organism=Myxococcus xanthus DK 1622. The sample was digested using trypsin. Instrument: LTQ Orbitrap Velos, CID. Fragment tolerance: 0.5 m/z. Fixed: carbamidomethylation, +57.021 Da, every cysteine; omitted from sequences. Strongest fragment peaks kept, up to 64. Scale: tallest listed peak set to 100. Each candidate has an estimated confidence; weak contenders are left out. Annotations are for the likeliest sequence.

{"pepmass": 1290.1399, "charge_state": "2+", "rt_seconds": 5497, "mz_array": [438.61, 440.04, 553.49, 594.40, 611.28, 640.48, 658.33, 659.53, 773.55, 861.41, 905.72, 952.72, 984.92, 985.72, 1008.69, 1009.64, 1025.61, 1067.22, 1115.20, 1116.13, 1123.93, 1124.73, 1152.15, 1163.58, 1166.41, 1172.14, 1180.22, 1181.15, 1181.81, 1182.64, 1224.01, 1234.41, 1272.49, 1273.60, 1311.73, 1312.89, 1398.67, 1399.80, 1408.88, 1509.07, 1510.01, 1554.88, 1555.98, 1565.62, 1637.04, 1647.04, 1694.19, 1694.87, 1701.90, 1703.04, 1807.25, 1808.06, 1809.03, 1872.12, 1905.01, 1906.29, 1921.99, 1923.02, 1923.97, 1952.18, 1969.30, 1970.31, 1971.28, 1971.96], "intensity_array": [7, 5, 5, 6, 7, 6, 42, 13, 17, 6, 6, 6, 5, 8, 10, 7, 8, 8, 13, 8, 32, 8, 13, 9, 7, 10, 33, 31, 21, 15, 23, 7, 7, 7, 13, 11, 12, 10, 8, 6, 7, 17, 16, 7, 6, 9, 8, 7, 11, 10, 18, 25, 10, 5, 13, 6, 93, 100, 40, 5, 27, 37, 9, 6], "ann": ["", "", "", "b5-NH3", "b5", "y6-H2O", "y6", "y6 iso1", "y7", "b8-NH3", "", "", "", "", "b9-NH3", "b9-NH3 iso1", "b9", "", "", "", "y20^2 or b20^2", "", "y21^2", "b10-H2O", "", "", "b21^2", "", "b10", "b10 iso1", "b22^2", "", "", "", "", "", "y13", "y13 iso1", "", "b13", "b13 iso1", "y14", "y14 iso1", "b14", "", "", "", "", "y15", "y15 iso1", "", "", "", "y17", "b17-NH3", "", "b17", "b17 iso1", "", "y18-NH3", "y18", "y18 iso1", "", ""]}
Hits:
1. LYGNYPGLFRPETGQLDPNILSD: 0.99
Modified residues: none
Theoretical neutral mass: 2578.2704 Da
Mass error: -2.0 ppm
Matched intensity: 67%
Bond coverage: 12 of 22
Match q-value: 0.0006
Precursor neutral mass: 2578.265 Da
Cleavage: one end was not made by the enzyme